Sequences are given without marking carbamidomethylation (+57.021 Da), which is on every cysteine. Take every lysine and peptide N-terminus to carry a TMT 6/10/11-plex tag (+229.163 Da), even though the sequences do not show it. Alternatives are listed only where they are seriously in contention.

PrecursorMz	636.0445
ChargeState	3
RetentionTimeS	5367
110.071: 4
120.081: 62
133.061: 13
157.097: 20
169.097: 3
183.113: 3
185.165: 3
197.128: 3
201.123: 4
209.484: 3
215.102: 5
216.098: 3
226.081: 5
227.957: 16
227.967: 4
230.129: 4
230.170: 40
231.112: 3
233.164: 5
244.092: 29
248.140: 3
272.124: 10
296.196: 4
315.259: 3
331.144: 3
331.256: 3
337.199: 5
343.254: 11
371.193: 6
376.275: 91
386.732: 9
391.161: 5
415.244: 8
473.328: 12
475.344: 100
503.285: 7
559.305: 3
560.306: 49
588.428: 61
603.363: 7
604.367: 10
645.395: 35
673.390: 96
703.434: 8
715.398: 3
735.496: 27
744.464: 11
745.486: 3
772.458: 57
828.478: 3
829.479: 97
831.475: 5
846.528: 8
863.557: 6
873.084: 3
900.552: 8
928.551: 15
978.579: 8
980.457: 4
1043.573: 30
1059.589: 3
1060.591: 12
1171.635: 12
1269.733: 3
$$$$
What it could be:
#1 ICGLVGVDQFLVK: 99%
Calculated mass: 1905.1163 Da
Mass error: -2.4 ppm
From protein: Eukaryotic translation elongation factor 2 (eEF2, P13060)
Position in protein: 455-467
Taxon: Drosophila melanogaster
Termini: one end was not made by the enzyme
Order not fixed by the main ion series: none
What each peak is: [(120.08, "imm(F)"), (157.10, "int VG"), (215.10, "int VD"), (216.10, "int DQ-CO"), (230.17, "whole tag"), (244.09, "int DQ"), (272.12, "int GVD"), (315.26, "a1"), (331.14, "int CGL"), (343.25, "b1"), (371.19, "int VGVD"), (376.28, "y1"), (391.16, "int DQF"), (475.34, "y2"), (503.29, "b2"), (560.31, "b3"), (588.43, "y3"), (645.40, "a4"), (673.39, "b4"), (735.50, "y4"), (744.46, "a5"), (772.46, "b5"), (829.48, "b6"), (846.53, "y5-NH3"), (863.56, "y5"), (900.55, "a7"), (928.55, "b7"), (978.58, "y6"), (1043.57, "b8"), (1171.64, "b9")]

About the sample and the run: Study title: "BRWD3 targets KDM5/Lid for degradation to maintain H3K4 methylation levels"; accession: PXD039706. Species of origin: Drosophila melanogaster. Sample details: material: embryos; time: 18-24 h after egg laying; extract: anti-HA immunoprecipitation; mixed conditions: BRWD3-HA IP and Oregon-R control IP, 3 replicates each. Protein cleavage by trypsin. Instrument and fragmentation method: Orbitrap Fusion, HCD.